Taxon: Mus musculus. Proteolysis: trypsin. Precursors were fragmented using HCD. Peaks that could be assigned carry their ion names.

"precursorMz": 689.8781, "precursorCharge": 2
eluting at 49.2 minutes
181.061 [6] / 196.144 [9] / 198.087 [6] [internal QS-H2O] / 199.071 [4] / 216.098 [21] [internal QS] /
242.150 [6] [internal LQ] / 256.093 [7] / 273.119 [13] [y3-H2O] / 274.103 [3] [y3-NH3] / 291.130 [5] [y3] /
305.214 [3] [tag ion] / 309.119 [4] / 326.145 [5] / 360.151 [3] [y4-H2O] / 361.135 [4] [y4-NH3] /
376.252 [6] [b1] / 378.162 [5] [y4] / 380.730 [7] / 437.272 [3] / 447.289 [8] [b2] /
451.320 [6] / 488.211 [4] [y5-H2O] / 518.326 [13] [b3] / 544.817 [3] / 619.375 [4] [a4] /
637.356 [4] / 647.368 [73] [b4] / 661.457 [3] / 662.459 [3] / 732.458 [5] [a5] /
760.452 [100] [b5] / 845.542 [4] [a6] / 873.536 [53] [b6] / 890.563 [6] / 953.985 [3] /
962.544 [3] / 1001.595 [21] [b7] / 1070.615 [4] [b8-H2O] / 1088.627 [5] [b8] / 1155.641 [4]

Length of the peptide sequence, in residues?
Residue count: 11.

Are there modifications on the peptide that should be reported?
Yes (a TMTpro tag on the N-terminus).

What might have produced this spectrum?
[TMTpro]-AAAELLQSQGS
Reliability: 99%

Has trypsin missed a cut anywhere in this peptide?
No missed cleavages.

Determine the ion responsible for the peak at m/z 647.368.
Assignment for m/z 647.368: b4, i.e. the first 4 residues (AAAE), charge 1+.

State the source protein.
Septin-6 (Septin6, Q9R1T4), residues 401 to 411.